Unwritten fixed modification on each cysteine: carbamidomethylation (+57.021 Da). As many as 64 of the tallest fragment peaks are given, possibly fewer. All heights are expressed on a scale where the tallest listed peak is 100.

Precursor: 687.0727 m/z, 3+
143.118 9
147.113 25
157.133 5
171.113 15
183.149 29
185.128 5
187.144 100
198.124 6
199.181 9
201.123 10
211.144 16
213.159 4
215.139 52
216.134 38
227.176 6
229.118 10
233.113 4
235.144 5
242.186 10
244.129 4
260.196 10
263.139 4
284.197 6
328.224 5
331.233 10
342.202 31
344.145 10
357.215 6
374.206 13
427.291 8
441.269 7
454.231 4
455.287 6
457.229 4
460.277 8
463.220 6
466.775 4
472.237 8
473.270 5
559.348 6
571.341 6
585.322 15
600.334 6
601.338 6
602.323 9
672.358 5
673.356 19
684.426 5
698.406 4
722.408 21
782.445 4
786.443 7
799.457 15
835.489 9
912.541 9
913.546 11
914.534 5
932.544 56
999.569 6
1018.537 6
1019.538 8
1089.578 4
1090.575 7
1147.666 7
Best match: TLIKDLDISKPIYVEAIK (secure)
Elemental formula: C96H163N21O28
Theoretical neutral mass: 2058.1976 Da
Error: -0.7 ppm
Bonds covered: 15 of 17
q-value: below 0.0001
Precursor neutral mass: 2058.196 Da
Fragment matches: {"147.113": "y1", "260.196": "y2", "331.233": "y3", "460.277": "y4", "559.348": "y5", "722.408": "y6", "835.489": "y7", "932.544": "y8", "466.775": "y8²⁺", "1147.666": "y10", "215.139": "b2", "328.224": "b3", "571.341": "b5", "684.426": "b6", "799.457": "b7", "912.541": "b8", "999.569": "b9", "242.186": "y2-H2O", "914.534": "y8-H2O", "187.144": "a2", "157.133": "int(AI-CO)", "183.149": "int(PI-CO)", "185.128": "int(AI)", "198.124": "int(SK-H2O)", "199.181": "int(LI-CO)", "201.123": "int(IS)", "211.144": "int(PI)", "216.134": "int(SK)", "227.176": "int(LI)", "229.118": "int(DL)", "235.144": "int(YV-CO)", "244.129": "int(KD)", "263.139": "int(YV)", "342.202": "int(LDI)", "344.145": "int(DLD)", "357.215": "int(IKD)", "374.206": "int(PIY)", "457.229": "int(DLDI)", "463.220": "int(YVEA)", "472.237": "int(KDLD)", "673.356": "int(PIYVEA)"}

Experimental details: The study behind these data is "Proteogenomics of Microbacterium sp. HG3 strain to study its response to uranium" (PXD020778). The sample was obtained from Microbacterium sp. Conditions of this sample: strain: HG3. Proteins were subjected to digestion with trypsin. Run on Q Exactive HF.